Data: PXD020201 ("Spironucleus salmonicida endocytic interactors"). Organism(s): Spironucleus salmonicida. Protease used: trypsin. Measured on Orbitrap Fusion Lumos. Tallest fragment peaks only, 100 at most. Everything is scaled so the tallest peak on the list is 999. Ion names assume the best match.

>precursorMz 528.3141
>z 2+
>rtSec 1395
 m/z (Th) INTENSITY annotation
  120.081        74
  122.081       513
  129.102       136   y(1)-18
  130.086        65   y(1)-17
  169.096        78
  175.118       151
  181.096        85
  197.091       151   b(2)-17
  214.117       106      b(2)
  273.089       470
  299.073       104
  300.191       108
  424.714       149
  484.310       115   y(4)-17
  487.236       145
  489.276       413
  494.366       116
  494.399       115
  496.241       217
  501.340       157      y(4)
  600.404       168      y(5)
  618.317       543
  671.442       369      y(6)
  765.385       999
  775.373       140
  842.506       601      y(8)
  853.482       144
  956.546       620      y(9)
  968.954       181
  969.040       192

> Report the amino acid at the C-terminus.
Residue: lysine (K).

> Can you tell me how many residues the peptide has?
Residues: 10.

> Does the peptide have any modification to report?
No, none.

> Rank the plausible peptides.
VNGNAVQLLK, 99%

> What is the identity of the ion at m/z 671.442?
mz=671.442; ion=y(6); description=the last 6 residues (AVQLLK), charge 1+

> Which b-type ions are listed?
b2.

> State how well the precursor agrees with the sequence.
Using the theoretical m/z of 528.3140, one obtains an error of +0.1 ppm.

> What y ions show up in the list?
y4, y5, y6, y8 and y9.